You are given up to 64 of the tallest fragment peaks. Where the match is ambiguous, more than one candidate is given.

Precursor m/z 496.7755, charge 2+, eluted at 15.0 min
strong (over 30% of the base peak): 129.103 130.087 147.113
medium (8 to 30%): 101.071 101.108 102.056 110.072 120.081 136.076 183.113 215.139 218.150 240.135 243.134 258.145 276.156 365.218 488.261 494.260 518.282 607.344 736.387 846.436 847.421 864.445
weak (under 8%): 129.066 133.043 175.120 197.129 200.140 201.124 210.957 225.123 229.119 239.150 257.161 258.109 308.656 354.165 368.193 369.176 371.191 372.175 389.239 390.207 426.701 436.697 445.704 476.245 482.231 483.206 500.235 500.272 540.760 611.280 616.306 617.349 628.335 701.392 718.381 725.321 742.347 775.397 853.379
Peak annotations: y1 (147.113) | y2 (218.150) | y3 (365.218) | y4 (494.260) | y5 (607.344) | y6 (736.387) | y7 (864.445) | b2 (257.161) | b5 (628.335) | b6 (775.397) | b7 (846.436) | y1-H2O (129.103) | y1-NH3 (130.087) | y2-H2O (200.140) | y2-NH3 (201.124) | y6-H2O (718.381) | y7-NH3 (847.421) | b2-H2O (239.150) | b2-NH3 (240.135) | b3-H2O (368.193) | b3-NH3 (369.176) | a1 (101.108) | parent-NH3 2+ (488.261) | internal EI-CO (215.139) | internal EI-H2O (225.123) | internal EI (243.134) | internal QE (258.109) | internal EIQ[+0.9840]-H2O (354.165) | internal QEI (371.191) | internal EIQ[+0.9840] (372.175) | internal QEIQ[+0.9840] (500.235) | Imm-Q (101.071) | Imm-E (102.056) | Imm-F (120.081)
Peptide: KQEIQ[+0.9840]FAK - high
Bond coverage: 7 of 7
Residues whose order the peaks leave open: none

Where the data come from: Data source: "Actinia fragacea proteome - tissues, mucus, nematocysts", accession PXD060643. Species: Actinia fragacea. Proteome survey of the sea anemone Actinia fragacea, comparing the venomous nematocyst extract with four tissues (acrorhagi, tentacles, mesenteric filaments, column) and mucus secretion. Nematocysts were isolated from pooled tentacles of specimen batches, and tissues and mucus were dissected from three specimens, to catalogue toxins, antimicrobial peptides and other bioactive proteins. Sample details: extract: SDT buffer protein extract, trypsin digest. Proteins were subjected to digestion with trypsin. Spectra were acquired by HCD fragmentation; the instrument was Q Exactive HF.